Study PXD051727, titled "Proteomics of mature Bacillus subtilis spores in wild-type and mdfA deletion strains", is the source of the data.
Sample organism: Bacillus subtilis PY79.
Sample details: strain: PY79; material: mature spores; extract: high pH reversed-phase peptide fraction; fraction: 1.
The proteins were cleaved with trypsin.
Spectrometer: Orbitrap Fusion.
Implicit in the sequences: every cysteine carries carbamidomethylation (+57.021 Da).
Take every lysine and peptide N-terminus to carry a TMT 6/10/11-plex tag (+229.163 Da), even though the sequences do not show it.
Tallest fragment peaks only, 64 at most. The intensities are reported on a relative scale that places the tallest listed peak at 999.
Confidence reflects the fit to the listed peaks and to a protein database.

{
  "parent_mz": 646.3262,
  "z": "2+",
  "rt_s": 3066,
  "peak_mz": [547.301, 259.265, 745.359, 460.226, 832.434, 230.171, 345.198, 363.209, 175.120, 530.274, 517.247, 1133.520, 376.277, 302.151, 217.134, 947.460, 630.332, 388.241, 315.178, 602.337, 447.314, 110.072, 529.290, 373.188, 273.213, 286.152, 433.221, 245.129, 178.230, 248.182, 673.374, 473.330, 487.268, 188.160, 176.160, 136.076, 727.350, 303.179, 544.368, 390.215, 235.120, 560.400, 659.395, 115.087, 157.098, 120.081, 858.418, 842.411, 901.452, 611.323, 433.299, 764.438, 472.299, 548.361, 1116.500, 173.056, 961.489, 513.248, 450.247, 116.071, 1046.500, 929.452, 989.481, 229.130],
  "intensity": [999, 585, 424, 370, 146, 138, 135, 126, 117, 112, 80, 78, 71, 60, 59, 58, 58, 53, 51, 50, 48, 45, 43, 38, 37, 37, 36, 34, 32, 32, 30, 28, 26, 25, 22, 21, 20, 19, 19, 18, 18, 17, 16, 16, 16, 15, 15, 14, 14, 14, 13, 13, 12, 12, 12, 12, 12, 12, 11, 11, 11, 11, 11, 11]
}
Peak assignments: 175.120 y(1), 303.179 y(3), 450.247 y(4), 547.301 y(5), 832.434 y(8), 947.460 y(9), 345.198 b(1), 460.226 b(2), 517.247 b(3), 630.332 b(4), 745.359 b(5), 842.411 b(6), 989.481 b(7), 1046.500 b(8), 229.130 y(2)-NH3, 286.152 y(3)-NH3, 433.221 y(4)-NH3, 530.274 y(5)-NH3, 929.452 y(9)-H2O, 727.350 b(5)-H2O, 602.337 a(4), 961.489 a(7), 173.056 int(N(deam)G), 217.134 int(PF-CO), 245.129 int(PF), 302.151 int(PFG), 373.188 int(PFGA), 120.081 immonium F, 230.171 tag ion
Peptide call: DN(deam)GIDPFGAR
P(correct): 99%
Other possibilities: -
Modified residues: deamidation on N2
Formula: C53[13C]4H87N14[15N]O19
Precursor error: -2.2 ppm
Backbone bonds with an ion: 9 of 9
Species: Bacillus subtilis
Order not shown by the fragments: none